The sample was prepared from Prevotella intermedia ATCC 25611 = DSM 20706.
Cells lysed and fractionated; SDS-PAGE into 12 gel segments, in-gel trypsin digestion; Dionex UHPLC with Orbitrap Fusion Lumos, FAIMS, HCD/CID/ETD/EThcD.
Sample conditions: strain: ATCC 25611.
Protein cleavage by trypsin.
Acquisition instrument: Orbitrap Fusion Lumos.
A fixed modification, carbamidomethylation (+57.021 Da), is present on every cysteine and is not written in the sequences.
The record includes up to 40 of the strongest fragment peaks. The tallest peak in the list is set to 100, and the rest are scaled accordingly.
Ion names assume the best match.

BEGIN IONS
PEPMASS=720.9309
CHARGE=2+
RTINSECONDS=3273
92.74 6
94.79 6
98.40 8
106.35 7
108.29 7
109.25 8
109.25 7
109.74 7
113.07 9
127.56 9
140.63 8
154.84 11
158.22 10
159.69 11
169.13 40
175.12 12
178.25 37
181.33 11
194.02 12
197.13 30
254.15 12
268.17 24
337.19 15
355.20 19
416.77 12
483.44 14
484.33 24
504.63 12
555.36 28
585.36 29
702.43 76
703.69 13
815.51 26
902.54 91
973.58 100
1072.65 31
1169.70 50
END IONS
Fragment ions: y1 +R = 175.12, y4 +PLV = 484.33, y5 +A = 555.36, y6 +F = 702.43, y7 +L = 815.51, y8 +S = 902.54, y9 +A = 973.58, y10 +V = 1072.65, y11 +P = 1169.70, y11++ = 585.36, b3-H2O = 254.15, int PV-CO = 169.13, int PV = 197.13, int APV = 268.17, int SAPV = 355.20
Possible identities:
#1 LSAPVASLFAPLVR (99%)
Calculated mass: 1439.8500 Da | Error: -1.9 ppm | Bonds covered: 9 of 13